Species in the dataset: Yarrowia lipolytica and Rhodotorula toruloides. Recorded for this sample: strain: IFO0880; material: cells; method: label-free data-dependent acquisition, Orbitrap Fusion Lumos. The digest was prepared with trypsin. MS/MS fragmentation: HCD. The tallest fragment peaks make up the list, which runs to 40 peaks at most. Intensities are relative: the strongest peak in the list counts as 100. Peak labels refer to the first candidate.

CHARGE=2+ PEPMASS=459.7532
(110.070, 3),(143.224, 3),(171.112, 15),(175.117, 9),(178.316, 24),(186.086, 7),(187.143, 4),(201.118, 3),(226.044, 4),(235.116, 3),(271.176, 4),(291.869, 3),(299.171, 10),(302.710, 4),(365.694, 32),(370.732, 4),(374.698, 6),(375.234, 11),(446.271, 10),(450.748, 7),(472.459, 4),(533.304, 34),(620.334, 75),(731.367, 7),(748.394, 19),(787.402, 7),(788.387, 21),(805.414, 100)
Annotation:
mz,ion
171.112,b2
175.117,y1
186.086,int GQ
271.176,a3
299.171,b3
365.694,y7-H2O 2+
374.698,y7 2+
375.234,y3
446.271,y4
450.748,precursor-H2O 2+
533.304,y5
620.334,y6
731.367,y7-NH3
748.394,y7
787.402,y8-H2O
788.387,y8-NH3
805.414,y8
Proposed sequence: IGQSSASLR
Match probability: 0.99
Competing matches: none
Modifications: none
Chemical formula: C37H67N13O14
Calculated monoisotopic mass: 917.4930 Da
Share of listed intensity explained: 86%
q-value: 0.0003
Measured neutral mass: 917.492 Da
Order not fixed by the main ion series: S7-L8